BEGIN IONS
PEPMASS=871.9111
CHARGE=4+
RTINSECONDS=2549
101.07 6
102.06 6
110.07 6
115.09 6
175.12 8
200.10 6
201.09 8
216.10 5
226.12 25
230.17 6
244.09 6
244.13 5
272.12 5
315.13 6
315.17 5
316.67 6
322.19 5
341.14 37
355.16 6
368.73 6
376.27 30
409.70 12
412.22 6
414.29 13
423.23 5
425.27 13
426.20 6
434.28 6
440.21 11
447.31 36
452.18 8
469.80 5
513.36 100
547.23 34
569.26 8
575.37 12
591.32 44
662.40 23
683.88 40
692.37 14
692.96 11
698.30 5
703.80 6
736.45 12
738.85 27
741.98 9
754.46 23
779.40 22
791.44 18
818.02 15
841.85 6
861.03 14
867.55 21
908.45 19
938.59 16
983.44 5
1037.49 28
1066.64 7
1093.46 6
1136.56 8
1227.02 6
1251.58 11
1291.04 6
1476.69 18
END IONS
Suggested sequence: (+229.16)-RMDADC(+57.02)DPTDFEHQEFLDEIESQAK(+229.16) (firm, 99%)
Molecular formula: C142[13C]8H228N36[15N]2O53S2 | Calculated mass: 3483.5964 Da | Precursor mass error: +5.4 ppm | Intensity explained: 29% | Measured neutral mass: 3483.615 Da
Fragment assignments:
101.07,imm(Q)
102.06,imm(E)
110.07,imm(H)
230.17,cleaved tag
316.67,b3(2+)
376.27,y1
409.70,b5(2+)
447.31,y2
547.23,b7(2+)
575.37,y3
662.40,y4
692.96,b15(3+)
703.80,b10(2+)
741.98,b16(3+)
791.44,y5
818.02,b18(3+)
841.85,b12(2+)
861.03,b19(3+)
1093.46,b7
1291.04,b19(2+)
Likely interfering peptide: (+229.16)-ALVPGSIAQDNAEATAAAEPQDVEESTPATFR, charge 4, m/z 872.19; its peaks: y1 175.12, y2 322.19, b2 414.29, y3 423.23, b3 513.36, y5 591.32, y6 692.37, b6 754.46, y7 779.40, b7 867.55, y8 908.45, b8 938.59, y9 1037.49, b9 1066.64, y10 1136.56, y11 1251.58, y13 1476.69

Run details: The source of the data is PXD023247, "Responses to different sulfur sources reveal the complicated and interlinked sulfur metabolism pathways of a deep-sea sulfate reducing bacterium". Taxon: Oceanidesulfovibrio marinus. Conditions of this sample: run type: fraction series; strain: CS1; material: cells. Digestion: trypsin. The mass spectrometer used was Q Exactive Plus, with HCD as the fragmentation method.